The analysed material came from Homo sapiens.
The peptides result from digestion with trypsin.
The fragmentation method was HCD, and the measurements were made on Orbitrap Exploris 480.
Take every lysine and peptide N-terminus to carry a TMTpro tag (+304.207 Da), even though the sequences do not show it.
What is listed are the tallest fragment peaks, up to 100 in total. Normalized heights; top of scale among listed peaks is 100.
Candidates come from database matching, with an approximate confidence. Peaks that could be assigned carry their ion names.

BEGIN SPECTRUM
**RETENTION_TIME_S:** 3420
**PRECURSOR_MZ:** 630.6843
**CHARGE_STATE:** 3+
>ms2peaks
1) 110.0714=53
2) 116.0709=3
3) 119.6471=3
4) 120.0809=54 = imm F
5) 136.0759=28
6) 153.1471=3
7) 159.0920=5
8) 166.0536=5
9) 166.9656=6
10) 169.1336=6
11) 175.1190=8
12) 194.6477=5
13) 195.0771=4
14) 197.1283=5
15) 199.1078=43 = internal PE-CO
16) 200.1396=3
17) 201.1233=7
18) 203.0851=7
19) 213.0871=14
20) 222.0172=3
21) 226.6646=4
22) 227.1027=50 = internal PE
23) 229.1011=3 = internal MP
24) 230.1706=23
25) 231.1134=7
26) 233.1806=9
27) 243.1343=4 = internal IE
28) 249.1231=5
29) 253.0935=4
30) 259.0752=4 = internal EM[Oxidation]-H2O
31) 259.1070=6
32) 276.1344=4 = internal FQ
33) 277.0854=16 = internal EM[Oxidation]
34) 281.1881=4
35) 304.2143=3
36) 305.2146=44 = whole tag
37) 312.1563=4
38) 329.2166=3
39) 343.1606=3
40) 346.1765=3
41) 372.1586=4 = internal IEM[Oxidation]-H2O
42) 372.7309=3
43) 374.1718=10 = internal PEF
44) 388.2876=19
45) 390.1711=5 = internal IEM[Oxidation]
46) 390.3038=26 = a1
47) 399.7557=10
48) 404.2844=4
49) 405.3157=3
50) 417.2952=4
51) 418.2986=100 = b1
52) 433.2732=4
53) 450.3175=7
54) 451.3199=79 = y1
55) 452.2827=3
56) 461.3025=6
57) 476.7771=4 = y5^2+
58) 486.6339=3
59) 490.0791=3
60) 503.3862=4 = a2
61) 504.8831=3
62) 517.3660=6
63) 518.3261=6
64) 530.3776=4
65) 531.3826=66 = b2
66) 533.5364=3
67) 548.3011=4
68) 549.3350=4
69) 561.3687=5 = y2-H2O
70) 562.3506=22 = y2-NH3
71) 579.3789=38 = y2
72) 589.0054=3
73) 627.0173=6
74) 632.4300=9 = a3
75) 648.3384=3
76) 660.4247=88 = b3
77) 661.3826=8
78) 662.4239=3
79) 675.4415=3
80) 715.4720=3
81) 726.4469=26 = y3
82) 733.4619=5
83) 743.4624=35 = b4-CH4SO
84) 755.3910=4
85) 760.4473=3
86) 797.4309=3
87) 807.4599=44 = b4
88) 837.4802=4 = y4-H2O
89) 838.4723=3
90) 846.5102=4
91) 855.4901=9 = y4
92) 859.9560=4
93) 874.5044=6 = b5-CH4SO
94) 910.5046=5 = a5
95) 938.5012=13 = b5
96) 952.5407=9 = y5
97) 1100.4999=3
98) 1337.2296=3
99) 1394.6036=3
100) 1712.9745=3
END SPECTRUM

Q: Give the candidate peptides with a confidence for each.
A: IIEM[Oxidation]MPEFQK, 99%

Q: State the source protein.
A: Cytosolic 5'-nucleotidase 3A (NT5C3A, Q9H0P0), residues 48 to 57.

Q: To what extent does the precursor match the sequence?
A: The expected m/z is 630.6835, making the error +1.2 ppm.

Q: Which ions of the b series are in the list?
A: b1, b2, b3, b4 and b5.

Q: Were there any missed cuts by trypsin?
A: It has none.